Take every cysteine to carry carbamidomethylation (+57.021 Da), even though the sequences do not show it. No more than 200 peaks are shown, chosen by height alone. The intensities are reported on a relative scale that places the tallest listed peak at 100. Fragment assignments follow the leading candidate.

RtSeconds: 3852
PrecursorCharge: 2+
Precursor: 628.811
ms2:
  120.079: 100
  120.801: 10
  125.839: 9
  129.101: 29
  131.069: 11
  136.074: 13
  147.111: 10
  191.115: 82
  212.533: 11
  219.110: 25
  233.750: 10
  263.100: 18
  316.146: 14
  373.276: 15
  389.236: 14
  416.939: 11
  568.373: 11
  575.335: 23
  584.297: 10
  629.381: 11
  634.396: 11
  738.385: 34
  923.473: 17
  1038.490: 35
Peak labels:
| m/z | ion |
|---|---|
| 147.111 | y1 +K |
| 373.276 | y3 +LL |
| 575.335 | y5 +SD |
| 923.473 | y8 +NAY |
| 1038.490 | y9 +D |
| 219.110 | b2 +AF |
| 129.101 | y1-H2O |
| 191.115 | a2 |
| 263.100 | FD internal |
| 316.146 | SDL internal |
| 120.079 | imm F |
| 136.074 | imm Y |
Match: AFDNAYSDLLK (almost certain)
Elemental formula: C57H85N13O19 | Calculated mass: 1255.6085 Da | Intensity explained: 71% | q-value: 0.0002 | Order taken from the database: A1-F2, N4-Y6, S7-D8

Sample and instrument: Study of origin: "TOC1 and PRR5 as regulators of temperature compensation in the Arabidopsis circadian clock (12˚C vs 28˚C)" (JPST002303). Source organism: Arabidopsis thaliana. The proteins underwent trypsin digestion. Run on Orbitrap Exploris 480, fragmented with HCD.